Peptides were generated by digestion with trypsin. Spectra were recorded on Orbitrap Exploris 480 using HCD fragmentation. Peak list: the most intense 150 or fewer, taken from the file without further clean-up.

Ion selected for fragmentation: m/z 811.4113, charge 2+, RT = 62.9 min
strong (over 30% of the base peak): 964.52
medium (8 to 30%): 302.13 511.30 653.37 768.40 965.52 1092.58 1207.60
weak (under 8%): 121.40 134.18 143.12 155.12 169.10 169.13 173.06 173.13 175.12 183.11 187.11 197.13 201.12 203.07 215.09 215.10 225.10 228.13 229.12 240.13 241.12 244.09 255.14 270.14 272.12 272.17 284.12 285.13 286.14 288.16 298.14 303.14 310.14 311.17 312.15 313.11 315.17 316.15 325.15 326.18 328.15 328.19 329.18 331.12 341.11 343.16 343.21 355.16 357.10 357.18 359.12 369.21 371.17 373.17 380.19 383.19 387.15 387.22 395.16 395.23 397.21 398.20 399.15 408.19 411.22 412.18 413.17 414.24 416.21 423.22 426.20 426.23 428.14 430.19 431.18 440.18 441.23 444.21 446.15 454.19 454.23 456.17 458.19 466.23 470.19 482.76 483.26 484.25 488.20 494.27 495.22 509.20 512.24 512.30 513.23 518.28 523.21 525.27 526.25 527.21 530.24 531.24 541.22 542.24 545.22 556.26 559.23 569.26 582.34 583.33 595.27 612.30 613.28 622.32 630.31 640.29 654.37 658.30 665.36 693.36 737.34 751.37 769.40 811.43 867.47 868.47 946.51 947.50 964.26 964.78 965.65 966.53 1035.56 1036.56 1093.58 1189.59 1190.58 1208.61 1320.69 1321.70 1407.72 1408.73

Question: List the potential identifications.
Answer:
1) VDSIDGAPVDAAPAAPR (secure)

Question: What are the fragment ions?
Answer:
175.12	y1
272.17	y2
343.21	y3
414.24	y4
511.30	y5
582.34	y6
653.37	y7
768.40	y8
867.47	y9
964.52	y10
482.76	y10(2+)
1035.56	y11
518.28	y11(2+)
1092.58	y12
1207.60	y13
1320.69	y14
1407.72	y15
215.10	b2
302.13	b3
530.24	b5
658.30	b7
255.14	y2-NH3
326.18	y3-NH3
494.27	y5-NH3
751.37	y8-NH3
946.51	y10-H2O
1189.59	y13-H2O
284.12	b3-H2O
397.21	b4-H2O
512.24	b5-H2O
569.26	b6-H2O
640.29	b7-H2O
187.11	a2
630.31	a7
169.10	internal AP
169.13	internal PV-CO
173.06	internal DG
173.13	internal SI-CO
183.11	internal SI-H2O
197.13	internal PV
201.12	internal SI
203.07	internal DS
229.12	internal ID
240.13	internal AAP
244.09	internal DGA
286.14	internal IDG
298.14	internal DSI-H2O
311.17	internal AAPA
312.15	internal PVD
316.15	internal DSI
355.16	internal DAAP
357.18	internal IDGA
373.17	internal SIDG
383.19	internal APVD
431.18	internal DSID
454.23	internal PVDAA
285.13	b3-H2O isotope
303.14	b3 isotope
483.26	y10(2+) isotope
512.30	y5 isotope
654.37	y7 isotope
769.40	y8 isotope
868.47	y9 isotope
965.52	y10 isotope
966.53	y10 2nd isotope
1036.56	y11 isotope
1093.58	y12 isotope
1208.61	y13 isotope
1321.70	y14 isotope
1408.73	y15 isotope

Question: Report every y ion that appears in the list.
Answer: y1, y2, y3, y4, y5, y6, y7, y8, y9, y10, y11, y12, y13, y14 and y15.